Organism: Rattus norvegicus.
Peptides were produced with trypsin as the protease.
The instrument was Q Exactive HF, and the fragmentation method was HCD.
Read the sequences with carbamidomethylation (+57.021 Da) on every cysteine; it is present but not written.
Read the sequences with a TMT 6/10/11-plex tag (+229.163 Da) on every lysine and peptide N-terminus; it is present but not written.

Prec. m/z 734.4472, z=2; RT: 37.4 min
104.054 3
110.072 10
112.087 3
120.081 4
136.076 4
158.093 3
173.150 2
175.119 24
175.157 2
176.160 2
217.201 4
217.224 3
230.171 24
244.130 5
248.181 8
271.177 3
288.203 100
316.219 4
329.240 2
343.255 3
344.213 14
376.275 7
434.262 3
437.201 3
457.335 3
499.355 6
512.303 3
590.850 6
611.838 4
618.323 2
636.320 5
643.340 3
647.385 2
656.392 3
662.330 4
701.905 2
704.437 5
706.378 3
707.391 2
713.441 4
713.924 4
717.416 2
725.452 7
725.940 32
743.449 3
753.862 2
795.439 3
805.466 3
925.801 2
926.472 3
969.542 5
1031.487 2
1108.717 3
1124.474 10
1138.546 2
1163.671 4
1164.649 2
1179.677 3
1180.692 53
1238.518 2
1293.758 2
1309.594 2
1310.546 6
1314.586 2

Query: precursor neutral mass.
1466.880 Da = 2 × (m/z − 1.00728).

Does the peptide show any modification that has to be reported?
No, none.

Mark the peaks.
175.12 → y1
288.20 → y2
743.45 → y6
969.54 → y8
343.26 → b1
499.36 → b2
725.45 → b4
1180.69 → b8
590.85 → b8^2
647.39 → b9^2
158.09 → y1-17
271.18 → y2-17
1163.67 → b8-17
725.94 → prec-17^2
112.09 → imm(R-17)
230.17 → intact tag

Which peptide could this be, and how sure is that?
LRPEVLQDLR
Confidence: fairly confident, 90%
Likely co-fragmented peptide: NPAMMQEMMR (2+), giving y3 437.20, b3 512.30, b4 643.34, b7 1031.49, y9 1124.47